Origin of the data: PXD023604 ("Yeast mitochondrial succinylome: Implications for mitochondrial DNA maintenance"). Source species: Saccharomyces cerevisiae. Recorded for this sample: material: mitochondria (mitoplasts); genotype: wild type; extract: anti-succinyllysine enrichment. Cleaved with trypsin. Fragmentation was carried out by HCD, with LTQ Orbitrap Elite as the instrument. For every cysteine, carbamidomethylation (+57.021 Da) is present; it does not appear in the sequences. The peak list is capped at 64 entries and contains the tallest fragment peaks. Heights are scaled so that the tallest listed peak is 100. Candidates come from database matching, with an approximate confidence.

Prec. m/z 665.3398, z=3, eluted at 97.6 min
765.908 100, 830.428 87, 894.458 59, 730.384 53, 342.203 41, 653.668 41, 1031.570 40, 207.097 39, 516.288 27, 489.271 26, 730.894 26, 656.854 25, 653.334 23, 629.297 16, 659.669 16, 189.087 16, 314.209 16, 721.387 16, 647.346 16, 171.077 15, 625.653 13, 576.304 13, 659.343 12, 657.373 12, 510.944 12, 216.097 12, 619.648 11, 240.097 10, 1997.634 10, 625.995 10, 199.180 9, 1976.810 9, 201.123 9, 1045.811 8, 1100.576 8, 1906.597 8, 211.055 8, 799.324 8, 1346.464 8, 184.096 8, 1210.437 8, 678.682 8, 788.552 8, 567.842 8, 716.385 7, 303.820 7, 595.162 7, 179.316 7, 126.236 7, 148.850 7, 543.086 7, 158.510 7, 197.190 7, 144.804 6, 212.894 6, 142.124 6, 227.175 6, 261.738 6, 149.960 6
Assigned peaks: 207.097 (y2), 1031.570 (b8), 516.288 (b8^2+), 656.854 (b11^2+), 730.384 (b12^2+), 765.908 (b13^2+), 830.428 (b14^2+), 894.458 (b15^2+), 189.087 (y2-18), 721.387 (b12-18^2+), 659.343 (p-18^3+), 659.669 (p-17^3+), 216.097 (QS internal), 629.297 (PPSFAE internal)
Sequence: LRK(+100.02)PIHADPPSFAEQST, probability 40%